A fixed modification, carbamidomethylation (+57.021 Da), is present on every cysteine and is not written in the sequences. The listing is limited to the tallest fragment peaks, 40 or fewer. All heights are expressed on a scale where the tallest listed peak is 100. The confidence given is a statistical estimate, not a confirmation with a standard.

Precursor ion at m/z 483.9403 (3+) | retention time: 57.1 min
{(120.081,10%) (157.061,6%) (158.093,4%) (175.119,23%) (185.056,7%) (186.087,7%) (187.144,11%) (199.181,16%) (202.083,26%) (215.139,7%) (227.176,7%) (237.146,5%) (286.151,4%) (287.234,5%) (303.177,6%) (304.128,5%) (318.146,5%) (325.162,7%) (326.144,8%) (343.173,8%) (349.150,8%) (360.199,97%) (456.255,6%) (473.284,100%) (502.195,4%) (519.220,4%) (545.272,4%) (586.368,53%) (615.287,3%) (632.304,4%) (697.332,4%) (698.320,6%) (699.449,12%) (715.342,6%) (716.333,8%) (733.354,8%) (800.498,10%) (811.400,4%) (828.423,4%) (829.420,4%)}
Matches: {"SNFSTLTLLLGQR": "99%"}
Modifications: none | Formula: C64H108N18O20 | Calculated mass: 1448.7987 Da | Precursor error: +0.2 ppm | Matched intensity: 84% | Protein: Epoxide hydrolase 1 (EPHX1, P07099) | Taxon: Homo sapiens | Residues the ladder does not order: S1-N2, S4-L6
Matched peaks:
{(120.081,10%)[Imm-F] (157.061,6%)[n/a] (158.093,4%)[y1-NH3] (175.119,23%)[y1] (185.056,7%)[b2-NH3] (186.087,7%)[internal GQ] (187.144,11%)[internal TL-CO] (199.181,16%)[internal LL-CO] (202.083,26%)[b2] (215.139,7%)[internal TL] (227.176,7%)[internal LL] (237.146,5%)[y4^2] (286.151,4%)[y2-NH3] (287.234,5%)[n/a] (303.177,6%)[y2] (304.128,5%)[n/a] (318.146,5%)[n/a] (325.162,7%)[n/a] (326.144,8%)[n/a] (343.173,8%)[y3-NH3] (349.150,8%)[b3] (360.199,97%)[y3] (456.255,6%)[y4-NH3] (473.284,100%)[y4] (502.195,4%)[n/a] (519.220,4%)[b5-H2O] (545.272,4%)[n/a] (586.368,53%)[y5] (615.287,3%)[n/a] (632.304,4%)[b6-H2O] (697.332,4%)[n/a] (698.320,6%)[n/a] (699.449,12%)[y6] (715.342,6%)[n/a] (716.333,8%)[n/a] (733.354,8%)[b7-H2O] (800.498,10%)[y7] (811.400,4%)[n/a] (828.423,4%)[n/a] (829.420,4%)[n/a]}

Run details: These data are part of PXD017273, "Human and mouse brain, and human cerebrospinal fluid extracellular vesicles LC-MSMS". Organisms in this study: Homo sapiens and Mus musculus. Conditions of this sample: material: cerebrospinal fluid extracellular vesicles; extract: phosphatidylserine affinity capture (MagCapture), in-gel digestion. The digest was prepared with trypsin. The fragmentation method was HCD, and the measurements were made on Q Exactive HF.